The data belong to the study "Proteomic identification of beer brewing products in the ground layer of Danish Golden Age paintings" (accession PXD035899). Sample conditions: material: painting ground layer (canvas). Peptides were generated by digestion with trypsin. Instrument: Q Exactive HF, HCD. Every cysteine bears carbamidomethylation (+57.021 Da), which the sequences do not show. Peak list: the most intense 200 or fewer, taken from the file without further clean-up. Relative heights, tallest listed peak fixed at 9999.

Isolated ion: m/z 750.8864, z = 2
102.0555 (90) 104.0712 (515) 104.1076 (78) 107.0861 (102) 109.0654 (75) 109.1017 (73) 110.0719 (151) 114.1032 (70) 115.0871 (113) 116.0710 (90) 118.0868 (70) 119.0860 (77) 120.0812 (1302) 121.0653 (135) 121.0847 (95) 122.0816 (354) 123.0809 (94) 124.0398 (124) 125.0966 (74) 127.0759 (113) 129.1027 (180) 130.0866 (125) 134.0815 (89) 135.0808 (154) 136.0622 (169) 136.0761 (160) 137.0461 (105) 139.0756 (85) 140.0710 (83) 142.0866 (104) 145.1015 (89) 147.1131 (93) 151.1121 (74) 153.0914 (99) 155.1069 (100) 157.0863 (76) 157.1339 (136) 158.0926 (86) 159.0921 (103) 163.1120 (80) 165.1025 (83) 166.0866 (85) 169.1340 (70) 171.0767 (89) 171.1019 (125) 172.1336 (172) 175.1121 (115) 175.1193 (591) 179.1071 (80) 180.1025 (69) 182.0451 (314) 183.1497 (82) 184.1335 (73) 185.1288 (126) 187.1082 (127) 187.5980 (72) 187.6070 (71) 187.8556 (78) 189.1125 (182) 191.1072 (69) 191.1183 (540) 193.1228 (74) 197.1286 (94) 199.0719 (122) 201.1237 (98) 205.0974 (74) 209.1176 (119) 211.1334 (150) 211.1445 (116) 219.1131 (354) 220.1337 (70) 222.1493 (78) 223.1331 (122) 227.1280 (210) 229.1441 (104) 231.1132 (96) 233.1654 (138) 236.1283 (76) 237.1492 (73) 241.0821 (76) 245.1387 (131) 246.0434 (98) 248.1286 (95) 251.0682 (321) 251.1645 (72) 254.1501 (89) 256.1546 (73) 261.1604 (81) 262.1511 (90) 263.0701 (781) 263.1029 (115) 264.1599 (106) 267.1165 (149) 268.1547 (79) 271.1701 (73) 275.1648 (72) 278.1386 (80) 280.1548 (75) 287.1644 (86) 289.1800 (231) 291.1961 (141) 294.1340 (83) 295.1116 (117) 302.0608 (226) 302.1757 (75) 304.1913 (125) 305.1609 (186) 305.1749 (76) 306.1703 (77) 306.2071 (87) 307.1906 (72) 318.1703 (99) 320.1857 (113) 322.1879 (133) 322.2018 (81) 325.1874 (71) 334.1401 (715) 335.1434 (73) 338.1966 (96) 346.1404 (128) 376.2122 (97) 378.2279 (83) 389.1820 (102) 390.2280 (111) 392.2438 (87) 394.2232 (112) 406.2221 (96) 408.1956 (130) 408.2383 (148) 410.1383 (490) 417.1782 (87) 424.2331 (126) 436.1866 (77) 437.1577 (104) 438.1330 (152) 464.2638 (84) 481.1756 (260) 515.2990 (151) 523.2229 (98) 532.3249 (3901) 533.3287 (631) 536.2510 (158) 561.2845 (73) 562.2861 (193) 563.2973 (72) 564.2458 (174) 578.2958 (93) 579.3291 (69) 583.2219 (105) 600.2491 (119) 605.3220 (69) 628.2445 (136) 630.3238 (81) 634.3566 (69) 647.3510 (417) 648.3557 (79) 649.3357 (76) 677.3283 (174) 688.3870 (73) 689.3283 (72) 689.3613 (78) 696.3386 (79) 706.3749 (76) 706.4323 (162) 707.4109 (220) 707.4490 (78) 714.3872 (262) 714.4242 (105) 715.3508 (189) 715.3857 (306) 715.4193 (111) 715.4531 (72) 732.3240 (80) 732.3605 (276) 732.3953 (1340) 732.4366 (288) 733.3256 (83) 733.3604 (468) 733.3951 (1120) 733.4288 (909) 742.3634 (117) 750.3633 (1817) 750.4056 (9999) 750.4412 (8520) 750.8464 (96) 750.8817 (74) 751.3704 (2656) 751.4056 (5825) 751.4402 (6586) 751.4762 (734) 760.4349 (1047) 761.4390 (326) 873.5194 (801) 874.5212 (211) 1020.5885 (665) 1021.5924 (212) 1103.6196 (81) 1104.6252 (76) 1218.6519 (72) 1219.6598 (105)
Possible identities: {"AFN[Deamidated]M[Oxidation]FILDPIFR": "confident, 99%"}
Chemical formula: C72H105N15O18S | Mass error: +6.6 ppm | Explained intensity: 22% | Protein: Elongation factor 2 (EFT1, P32324) | Residues: 272-283 | Species: Saccharomyces cerevisiae | Measured neutral mass: 1499.758 Da | Stretches of unproven order: A1-F2, P9-I10
Marked peaks: {"532.3249": "y4", "120.0812": "imm F", "760.4349": "y6", "873.5194": "y7", "263.0701": "int N[Deamidated]M[Oxidation]", "334.1401": "b3", "1020.5885": "y8", "533.3287": "y4+i", "175.1193": "y1", "191.1183": "a2", "410.1383": "int FN[Deamidated]M[Oxidation]", "647.3510": "y5", "219.1131": "b2", "761.4390": "y6+i", "481.1756": "b4", "1021.5924": "y8+i", "874.5212": "y7+i", "305.1609": "y2-NH3", "564.2458": "b5-CH4SO", "677.3283": "b6-CH4SO", "515.2990": "y4-NH3", "267.1165": "int M[Oxidation]F-CO", "233.1654": "int FI-CO", "628.2445": "b5", "322.1879": "y2", "408.1956": "int M[Oxidation]FI", "600.2491": "a5", "742.3634": "precursor-NH3²⁺", "295.1116": "int M[Oxidation]F", "211.1445": "int PI", "263.1029": "int FN[Deamidated]", "1219.6598": "y10-CH4SO+i", "523.2229": "int N[Deamidated]M[Oxidation]FI", "121.0847": "imm F+i", "417.1782": "b4-CH4SO", "158.0926": "y1-NH3", "183.1497": "int PI-CO", "630.3238": "y5-NH3", "1103.6196": "y9-CH4SO", "261.1604": "int FI", "648.3557": "y5+i", "1104.6252": "y9-CH4SO+i", "750.8817": "precursor²⁺", "335.1434": "b3+i", "1218.6519": "y10-CH4SO"}